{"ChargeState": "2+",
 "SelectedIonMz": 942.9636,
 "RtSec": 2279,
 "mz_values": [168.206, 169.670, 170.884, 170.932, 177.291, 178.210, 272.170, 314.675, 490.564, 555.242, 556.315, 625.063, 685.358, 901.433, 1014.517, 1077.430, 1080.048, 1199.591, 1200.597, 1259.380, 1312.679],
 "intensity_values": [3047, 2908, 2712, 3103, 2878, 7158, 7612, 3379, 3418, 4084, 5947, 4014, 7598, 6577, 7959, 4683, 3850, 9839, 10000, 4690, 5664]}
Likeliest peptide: GASLDEINALTDEANVPR
Match probability: 90%
Not ruled out: -
Precursor error: -5.2 ppm
Backbone bonds with an ion: 7 of 17
Protein: DNA-directed RNA polymerase subunit beta (rpoB, A5FIJ3)
Measured neutral mass: 1883.913 Da
Specificity: one end was not made by the enzyme
Residues the ladder does not order: G1-E6, N8-A9, T11-D12, A14-V16, P17-R18
Peak labels: y11 iso1 1200.597; y11 1199.591; y9 1014.517; y2 272.170; y6 685.358; y8 901.433; y5 556.315; y12 1312.679; b6-H2O 555.242

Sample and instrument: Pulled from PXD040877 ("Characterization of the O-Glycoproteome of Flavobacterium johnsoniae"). Sample: Flavobacterium johnsoniae UW101. Recorded for this sample: strain: UW101; material: soluble fraction; extract: SDS-PAGE gel bands, trypsin digest. Enzymatic digestion was performed using trypsin. MS/MS acquired on Orbitrap Fusion Lumos.